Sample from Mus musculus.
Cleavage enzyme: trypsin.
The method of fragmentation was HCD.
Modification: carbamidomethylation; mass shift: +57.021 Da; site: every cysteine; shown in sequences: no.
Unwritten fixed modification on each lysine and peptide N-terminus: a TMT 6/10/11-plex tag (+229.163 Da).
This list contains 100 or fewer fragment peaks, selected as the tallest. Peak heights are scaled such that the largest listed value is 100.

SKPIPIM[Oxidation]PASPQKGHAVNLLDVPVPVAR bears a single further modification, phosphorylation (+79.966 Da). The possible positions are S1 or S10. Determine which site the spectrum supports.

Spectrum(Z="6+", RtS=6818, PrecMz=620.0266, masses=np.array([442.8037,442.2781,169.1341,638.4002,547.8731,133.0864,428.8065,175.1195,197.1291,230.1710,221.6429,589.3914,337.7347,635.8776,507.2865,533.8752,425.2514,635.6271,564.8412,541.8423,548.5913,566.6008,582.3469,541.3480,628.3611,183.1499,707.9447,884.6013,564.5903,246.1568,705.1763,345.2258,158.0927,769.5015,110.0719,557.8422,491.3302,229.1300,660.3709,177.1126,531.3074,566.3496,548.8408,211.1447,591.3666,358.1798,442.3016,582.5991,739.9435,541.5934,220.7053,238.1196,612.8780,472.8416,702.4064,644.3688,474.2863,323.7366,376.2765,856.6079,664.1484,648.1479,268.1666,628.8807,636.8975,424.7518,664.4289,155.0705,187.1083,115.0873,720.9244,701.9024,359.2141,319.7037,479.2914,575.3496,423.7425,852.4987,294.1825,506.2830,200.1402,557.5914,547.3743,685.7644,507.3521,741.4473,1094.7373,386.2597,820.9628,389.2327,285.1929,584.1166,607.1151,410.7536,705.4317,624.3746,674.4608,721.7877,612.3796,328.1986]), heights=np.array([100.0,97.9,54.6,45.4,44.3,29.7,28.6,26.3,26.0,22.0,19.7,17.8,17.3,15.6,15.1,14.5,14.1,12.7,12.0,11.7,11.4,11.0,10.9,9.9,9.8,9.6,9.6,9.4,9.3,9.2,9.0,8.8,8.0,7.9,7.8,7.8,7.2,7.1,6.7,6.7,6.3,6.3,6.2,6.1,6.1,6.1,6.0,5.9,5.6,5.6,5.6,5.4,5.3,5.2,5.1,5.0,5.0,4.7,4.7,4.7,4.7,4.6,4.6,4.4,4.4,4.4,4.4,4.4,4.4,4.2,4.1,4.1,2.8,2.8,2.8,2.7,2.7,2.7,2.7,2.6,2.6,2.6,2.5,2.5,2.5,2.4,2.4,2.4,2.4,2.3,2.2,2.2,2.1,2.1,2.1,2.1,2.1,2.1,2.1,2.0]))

When tested against b2 2+ at 337.7347, b4 2+ at 442.8037 and b6 2+ at 547.8731, the placement at S10 holds and the placement at S1 does not. Position of the modification: S10. Written out: SKPIPIM[Oxidation]PAS[Phospho]PQKGHAVNLLDVPVPVAR.

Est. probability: 99%
Peak annotations: {"175.12": "y1", "246.16": "y2", "345.23": "y3", "442.28": "y4", "221.64": "y4 2+", "541.35": "y5", "638.40": "y6", "319.70": "y6 2+", "852.50": "y8", "674.46": "b2", "337.73": "b2 2+", "386.26": "b3 2+", "884.60": "b4", "442.80": "b4 2+", "491.33": "b5 2+", "1094.74": "b6", "547.87": "b6 2+", "705.43": "b9 2+", "158.09": "y1-NH3", "229.13": "y2-NH3", "328.20": "y3-NH3", "425.25": "y4-NH3", "474.29": "y9-H2O 2+", "612.38": "b7-H2O 2+", "612.88": "b7-NH3 2+", "739.94": "b10-H3PO4 2+", "856.61": "a4", "169.13": "VP-CO internal", "183.15": "PI-CO internal", "197.13": "VP internal", "211.14": "PI internal", "268.17": "PVA internal", "294.18": "PVP internal", "358.18": "PIM[Oxidation] internal", "110.07": "imm. H", "230.17": "cleaved tag"}